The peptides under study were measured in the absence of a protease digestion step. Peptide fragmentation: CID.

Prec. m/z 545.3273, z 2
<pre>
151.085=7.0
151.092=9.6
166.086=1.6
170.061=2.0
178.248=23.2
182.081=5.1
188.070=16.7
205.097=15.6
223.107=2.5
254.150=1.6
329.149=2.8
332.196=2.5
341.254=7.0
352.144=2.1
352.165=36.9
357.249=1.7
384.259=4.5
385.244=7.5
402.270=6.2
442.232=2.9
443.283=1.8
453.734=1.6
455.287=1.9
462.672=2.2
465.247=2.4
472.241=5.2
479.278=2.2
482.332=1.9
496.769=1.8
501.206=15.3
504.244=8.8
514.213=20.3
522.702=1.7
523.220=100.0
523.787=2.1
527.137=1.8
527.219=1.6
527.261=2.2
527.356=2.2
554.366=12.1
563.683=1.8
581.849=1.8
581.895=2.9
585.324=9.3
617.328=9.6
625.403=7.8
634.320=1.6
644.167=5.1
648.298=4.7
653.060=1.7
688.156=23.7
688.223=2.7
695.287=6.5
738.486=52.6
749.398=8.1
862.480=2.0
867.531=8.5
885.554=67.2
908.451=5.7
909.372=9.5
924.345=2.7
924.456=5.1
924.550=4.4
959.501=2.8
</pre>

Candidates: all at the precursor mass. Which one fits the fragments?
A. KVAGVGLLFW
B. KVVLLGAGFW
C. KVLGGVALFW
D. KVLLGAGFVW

The answer is KVLGGVALFW, option C.

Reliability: 0.99
Fragment ions:
205.10 → y1
332.20 → internal ALF
341.25 → b3
352.17 → y2
443.28 → b9++
465.25 → y3
554.37 → b6
625.40 → b7
738.49 → b8
749.40 → y7
862.48 → y8
885.55 → b9